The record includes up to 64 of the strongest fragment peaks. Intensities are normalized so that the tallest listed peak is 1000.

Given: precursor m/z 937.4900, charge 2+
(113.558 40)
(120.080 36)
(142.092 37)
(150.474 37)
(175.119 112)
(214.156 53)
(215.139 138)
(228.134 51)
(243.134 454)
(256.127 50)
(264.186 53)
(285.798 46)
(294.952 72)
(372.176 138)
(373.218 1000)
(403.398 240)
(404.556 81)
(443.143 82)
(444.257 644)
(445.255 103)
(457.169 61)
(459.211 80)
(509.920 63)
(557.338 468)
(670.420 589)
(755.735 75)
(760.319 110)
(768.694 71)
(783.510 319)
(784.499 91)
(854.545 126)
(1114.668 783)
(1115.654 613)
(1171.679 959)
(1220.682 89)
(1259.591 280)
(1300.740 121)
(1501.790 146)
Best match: IEESDQGPYAIILAPTR as its M+1 isotope [90%]
PTMs: none | Monoisotopic mass: 1871.9629 Da | Share of listed intensity explained: 70% | Protein: Probable ATP-dependent RNA helicase DDX23 (DDX23, Q9BUQ8) | Taxon: Homo sapiens
Peak assignments: 175.119 y1, 373.218 y3, 444.257 y4, 557.338 y5, 670.420 y6, 783.510 y7, 854.545 y8, 1114.668 y10, 1171.679 y11, 1501.790 y14, 243.134 b2, 372.176 b3, 459.211 b4, 215.139 a2

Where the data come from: Origin (species): Homo sapiens. The proteins underwent trypsin digestion. Note that fragmentation was by HCD.